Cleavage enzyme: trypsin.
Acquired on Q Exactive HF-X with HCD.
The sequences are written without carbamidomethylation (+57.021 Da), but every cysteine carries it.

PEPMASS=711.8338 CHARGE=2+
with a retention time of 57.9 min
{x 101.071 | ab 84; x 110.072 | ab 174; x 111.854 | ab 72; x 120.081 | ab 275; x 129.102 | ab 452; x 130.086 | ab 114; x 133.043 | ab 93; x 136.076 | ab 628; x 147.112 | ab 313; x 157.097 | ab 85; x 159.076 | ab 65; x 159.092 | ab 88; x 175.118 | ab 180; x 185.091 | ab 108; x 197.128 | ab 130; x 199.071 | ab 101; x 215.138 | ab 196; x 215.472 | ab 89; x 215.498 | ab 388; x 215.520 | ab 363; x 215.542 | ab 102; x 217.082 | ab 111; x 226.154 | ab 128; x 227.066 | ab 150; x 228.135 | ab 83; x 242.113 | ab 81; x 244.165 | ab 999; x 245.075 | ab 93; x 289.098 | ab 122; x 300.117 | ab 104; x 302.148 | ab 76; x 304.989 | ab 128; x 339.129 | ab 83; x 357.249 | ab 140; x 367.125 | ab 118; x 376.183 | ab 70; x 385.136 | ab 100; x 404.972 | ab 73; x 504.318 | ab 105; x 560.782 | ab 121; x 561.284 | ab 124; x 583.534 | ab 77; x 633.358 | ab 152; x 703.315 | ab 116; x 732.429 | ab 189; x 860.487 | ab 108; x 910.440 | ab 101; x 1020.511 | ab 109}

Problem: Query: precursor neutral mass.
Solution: A neutral mass of 1421.653 Da follows from (m/z − 1.00728) × 2.

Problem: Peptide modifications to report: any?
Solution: Nope.

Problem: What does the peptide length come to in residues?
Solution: Residues: 12.

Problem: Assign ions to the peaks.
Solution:
imm Q: 101.071
imm F: 120.081
y1-H2O: 129.102
y1-NH3: 130.086
imm C(cam): 133.043
y1: 147.112
internal GT: 159.076
a2: 217.082
y2-H2O: 226.154
b2-H2O: 227.066
internal QV: 228.135
y2: 244.165
b2: 245.075
internal CQ: 289.098
y3: 357.249
internal VEF: 376.183
b4-H2O: 385.136
y4: 504.318
y9++: 561.284
y5: 633.358
precursor-NH3++: 703.315
y6: 732.429
y7: 860.487
y8: 1020.511

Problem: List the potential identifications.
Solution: EDGTCQVEFLPK - very high, 99%

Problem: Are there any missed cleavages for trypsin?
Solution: Zero missed sites.

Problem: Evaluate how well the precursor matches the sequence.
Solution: Computed m/z 711.8321, giving +2.4 ppm error.